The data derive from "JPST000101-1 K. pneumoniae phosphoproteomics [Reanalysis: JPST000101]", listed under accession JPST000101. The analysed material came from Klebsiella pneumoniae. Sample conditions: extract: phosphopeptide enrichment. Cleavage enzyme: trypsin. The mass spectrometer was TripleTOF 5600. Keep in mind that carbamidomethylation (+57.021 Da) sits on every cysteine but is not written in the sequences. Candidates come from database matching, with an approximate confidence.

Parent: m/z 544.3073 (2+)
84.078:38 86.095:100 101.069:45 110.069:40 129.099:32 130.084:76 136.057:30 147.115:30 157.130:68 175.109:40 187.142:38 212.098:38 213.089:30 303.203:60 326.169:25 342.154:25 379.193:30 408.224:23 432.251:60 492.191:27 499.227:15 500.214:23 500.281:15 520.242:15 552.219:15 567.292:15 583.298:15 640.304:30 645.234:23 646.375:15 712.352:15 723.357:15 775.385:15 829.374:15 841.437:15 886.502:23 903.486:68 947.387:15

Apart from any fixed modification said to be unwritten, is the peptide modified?
No, none.

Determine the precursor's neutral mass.
1086.600 Da, which is the difference m/z − 1.00728 multiplied by 2.

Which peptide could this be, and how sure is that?
AIQETLEGVK, probability 99%

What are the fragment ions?
147.115 -> y1+ | 303.203 -> y3+ | 432.251 -> y4+ | 646.375 -> y6+ | 903.486 -> y8+ | 130.084 -> y1-NH3+ | 500.281 -> y9-NH3++ | 86.095 -> L/I immonium

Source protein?
Molybdopterin adenylyltransferase (mogA, A0A377WUN0), residues 138 to 147; it is shared, with other genes numbering 4.

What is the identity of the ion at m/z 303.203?
The signal at m/z 303.203 corresponds to y3+, namely the last 3 residues (GVK), charge 1+.

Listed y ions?
y1, y3, y4, y6 and y8.